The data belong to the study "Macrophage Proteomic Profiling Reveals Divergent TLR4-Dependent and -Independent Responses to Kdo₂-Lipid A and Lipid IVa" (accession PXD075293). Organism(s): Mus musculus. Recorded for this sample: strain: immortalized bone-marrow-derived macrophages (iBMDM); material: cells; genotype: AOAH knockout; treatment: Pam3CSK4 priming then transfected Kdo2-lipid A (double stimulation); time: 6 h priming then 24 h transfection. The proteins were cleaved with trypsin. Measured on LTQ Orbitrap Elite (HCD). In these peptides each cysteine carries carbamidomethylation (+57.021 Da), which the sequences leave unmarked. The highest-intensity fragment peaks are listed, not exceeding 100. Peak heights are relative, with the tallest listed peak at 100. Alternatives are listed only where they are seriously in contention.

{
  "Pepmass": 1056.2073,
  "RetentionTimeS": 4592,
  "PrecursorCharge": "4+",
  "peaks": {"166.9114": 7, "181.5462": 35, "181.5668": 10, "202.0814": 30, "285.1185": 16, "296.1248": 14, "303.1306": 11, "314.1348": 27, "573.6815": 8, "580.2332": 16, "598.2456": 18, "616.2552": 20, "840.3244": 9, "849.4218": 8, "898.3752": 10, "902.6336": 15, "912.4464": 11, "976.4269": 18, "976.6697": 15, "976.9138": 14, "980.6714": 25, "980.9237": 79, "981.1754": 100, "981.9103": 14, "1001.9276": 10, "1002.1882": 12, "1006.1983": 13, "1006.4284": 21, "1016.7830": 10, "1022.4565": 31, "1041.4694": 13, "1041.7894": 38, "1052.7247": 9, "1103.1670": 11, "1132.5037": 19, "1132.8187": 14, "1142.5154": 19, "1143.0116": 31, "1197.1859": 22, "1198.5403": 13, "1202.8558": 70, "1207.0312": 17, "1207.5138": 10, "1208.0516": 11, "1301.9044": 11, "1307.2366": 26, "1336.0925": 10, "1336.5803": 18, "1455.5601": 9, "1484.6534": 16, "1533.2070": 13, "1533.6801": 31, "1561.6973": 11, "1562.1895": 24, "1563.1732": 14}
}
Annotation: y8 (912.4464), y15^2+ (849.4218), y21^2+ (1142.5154), y22^2+ +E (1207.0312), y24^2+ +EE (1336.0925), y27^2+ +PAE (1484.6534), y28^3+ +P (1022.4565), y29^2+ +G (1561.6973), y29^3+ (1041.4694), y31^3+ +GQ (1103.1670), y34^3+ +PDS (1202.8558), y37^3+ +PSE (1307.2366), b2 +NS (202.0814), b3 +T (303.1306), b6 +PSE (616.2552), y22-NH3^2+ (1198.5403), b3-H2O (285.1185), b6-H2O (598.2456), PSE-H2O internal (296.1248), PSE internal (314.1348), y21^2+ isotope (1143.0116), y29^2+ isotope (1562.1895)
Match: NSTPSEPDSGQGPPAEEEEGEEEAAKEEAEAQGVRDHESL 90%
Cleavages seen: 12 of 39; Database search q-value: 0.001; Species: Mus musculus; Neutral mass: 4220.800 Da; Order not fixed by the main ion series: N1-S2, P4-E6, P7-S9, G10-Q11, P14-E16, G20-A25, K26-Q32, G33-L40